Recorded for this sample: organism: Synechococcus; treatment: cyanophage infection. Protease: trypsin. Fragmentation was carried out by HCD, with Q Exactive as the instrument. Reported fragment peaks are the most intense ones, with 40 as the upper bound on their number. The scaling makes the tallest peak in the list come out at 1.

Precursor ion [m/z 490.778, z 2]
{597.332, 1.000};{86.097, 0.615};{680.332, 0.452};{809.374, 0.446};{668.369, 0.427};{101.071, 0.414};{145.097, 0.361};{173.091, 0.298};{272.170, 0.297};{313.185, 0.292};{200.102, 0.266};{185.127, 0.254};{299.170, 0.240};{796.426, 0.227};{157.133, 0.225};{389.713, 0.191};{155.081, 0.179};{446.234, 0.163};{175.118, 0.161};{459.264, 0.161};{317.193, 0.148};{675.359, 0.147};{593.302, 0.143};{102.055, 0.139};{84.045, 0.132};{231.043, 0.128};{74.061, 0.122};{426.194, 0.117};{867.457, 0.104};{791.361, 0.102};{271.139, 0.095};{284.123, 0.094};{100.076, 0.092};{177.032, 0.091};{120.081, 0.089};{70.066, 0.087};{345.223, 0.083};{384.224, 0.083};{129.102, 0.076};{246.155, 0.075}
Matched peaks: y1 +R = 175.118 | y2 +P = 272.170 | y5 +PVE = 597.332 | y5^2 = 299.170 | y6 +A = 668.369 | y7 +Q = 796.426 | y8 +A = 867.457 | b2 +IA = 185.127 | b3 +Q = 313.185 | b4 +A = 384.224 | y7-H2O^2 = 389.713 | a2 = 157.133 | int AQ = 200.102 | int AQA = 271.139 | immonium P = 70.066 | immonium E-H2O = 84.045 | immonium L/I = 86.097 | immonium Q = 101.071 | immonium E = 102.055
Top candidate: IAQAPVEPR 0.99
Modified residues: none; Intensity explained: 60%; Bond coverage: 6 of 8; Neutral mass: 979.541 Da; Residues the ladder does not order: P5-E7
Probable co-eluting peptide: ATESFEAAR, charge 2, m/z 491.23; its peaks: b2 = 173.091 | y2 = 246.155 | y3 = 317.193 | y4 = 446.234 | y5 = 593.302 | y6 = 680.332 | y7 = 809.374